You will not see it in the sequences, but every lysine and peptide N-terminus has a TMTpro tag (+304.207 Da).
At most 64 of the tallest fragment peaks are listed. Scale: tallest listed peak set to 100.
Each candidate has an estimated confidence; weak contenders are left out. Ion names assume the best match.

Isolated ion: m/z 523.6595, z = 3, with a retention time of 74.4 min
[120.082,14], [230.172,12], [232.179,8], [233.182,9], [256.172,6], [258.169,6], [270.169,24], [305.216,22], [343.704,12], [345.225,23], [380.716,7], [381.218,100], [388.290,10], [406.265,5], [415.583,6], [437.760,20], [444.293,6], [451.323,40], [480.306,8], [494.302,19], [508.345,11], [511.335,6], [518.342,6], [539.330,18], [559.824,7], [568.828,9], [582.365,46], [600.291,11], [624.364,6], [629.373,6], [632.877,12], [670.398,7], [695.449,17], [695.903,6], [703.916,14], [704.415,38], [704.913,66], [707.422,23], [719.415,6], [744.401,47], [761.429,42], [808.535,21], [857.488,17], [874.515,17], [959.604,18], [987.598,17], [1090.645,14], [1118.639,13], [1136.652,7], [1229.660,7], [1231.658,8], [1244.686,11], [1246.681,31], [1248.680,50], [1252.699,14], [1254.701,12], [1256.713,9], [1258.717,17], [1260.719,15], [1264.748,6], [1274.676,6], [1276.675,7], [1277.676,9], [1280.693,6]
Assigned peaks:
381.218: b4++
744.401: b4-NH3
582.365: y2
761.429: b4
451.323: y1
305.216: tag ion
808.535: y4
437.760: b5++
494.302: b6++
959.604: a6
857.488: b5-NH3
987.598: b6
695.449: y3
874.515: b5
1090.645: a7
1118.639: b7
559.824: b7++
629.373: b3-NH3
518.342: b2
Match: RGQDLIMK - 0.95
Mods: only the fixed ones
Formula: C56[13C]14H123N15[15N]4O18S
Calculated mass: 1567.9365 Da
Error: +12.8 ppm
Intensity explained: 45%
Bonds covered: 5 of 7
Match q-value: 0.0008
From protein: DnaJ homolog subfamily A member 4 (Dnaja4, Q9JMC3)
Taxon: Mus musculus
Order taken from the database: R1-G2, Q3-D4

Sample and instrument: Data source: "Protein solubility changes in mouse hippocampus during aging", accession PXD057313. Organism of origin: Mus musculus. Recorded for this sample: run type: fraction series; material: hippocampus; fraction: 6. Proteolytic enzyme: trypsin. Instrument and fragmentation method: Orbitrap Exploris 480, HCD.